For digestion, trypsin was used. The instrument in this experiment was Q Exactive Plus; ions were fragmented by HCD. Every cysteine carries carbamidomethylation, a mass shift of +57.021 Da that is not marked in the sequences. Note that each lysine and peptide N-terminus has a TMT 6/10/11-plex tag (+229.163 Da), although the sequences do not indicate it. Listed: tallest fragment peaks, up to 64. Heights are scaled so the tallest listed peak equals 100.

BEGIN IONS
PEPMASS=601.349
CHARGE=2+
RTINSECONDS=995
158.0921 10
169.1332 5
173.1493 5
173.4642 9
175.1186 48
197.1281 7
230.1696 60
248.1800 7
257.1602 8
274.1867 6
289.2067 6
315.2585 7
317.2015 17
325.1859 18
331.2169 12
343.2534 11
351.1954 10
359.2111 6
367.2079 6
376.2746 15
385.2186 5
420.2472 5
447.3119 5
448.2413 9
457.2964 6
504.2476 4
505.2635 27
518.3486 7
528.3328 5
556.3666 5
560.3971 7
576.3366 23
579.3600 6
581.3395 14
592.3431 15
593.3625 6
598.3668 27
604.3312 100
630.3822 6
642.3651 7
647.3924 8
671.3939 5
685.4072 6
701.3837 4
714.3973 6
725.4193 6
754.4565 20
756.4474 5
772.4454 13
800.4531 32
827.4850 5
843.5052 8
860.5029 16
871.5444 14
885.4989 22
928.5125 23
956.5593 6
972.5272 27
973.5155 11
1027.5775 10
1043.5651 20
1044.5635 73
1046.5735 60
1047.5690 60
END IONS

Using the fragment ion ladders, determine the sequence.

The precursor ion at m/z 601.349 carries charge 2+, so its neutral mass is 1200.683 Da.

Reading the y ions from the C-terminus, with water plus a proton (19.018) as the start:
y1 175.1186: +156.1008 = R
y2 274.1867: +99.0681 = V
y 598.3668: +324.1801 = a gap, not read here
y 754.4565: +156.0897 = a gap that may be R, or G + V (this step gives no order)
y 885.4989: +131.0424 = M
Taking the last y ion from MH+ leaves 316.19 = S with the terminal +229.16

Stepping through the b ions from the N-terminus, beginning from a proton (1.007):
b1 317.2015: +316.1942 = S with the terminal +229.16
b2 448.2413: +131.0398 = M
b3 505.2635: +57.0222 = G
b4 604.3312: +99.0677 = V
b5 701.3837: +97.0525 = P
b6 800.4531: +99.0694 = V
b7 928.5125: +128.0594 = Q
b8 1027.5775: +99.0650 = V
Final b -> MH+ less water: 156.10 = R

Spectrum assigned to SMGVPVQVR (calc. 1200.685 Da).

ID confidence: very strong
Peak labels:
ion	m/z
b4	604.3312
tag ion	230.1696
y1	175.1186
b6	800.4531
y5	598.3668
b3	505.2635
b7	928.5125
a4	576.3366
y8	885.4989
y7	754.4565
internal-PVQ	325.1859
b1	317.2015
precursor-H2O++	592.3431
y5-NH3	581.3395
b8	1027.5775
y1-NH3	158.0921
b2	448.2413
y2-NH3	257.1602
y2	274.1867
a1	289.2067
y3-NH3	385.2186
a2	420.2472
b5	701.3837
Likely interfering peptide: INVEAAK (2+), giving y1 376.2746, y2 447.3119, b2 457.2964, y3 518.3486, b3 556.3666, y4 647.3924, b4 685.4072, b5 756.4474, b6 827.4850, y6 860.5029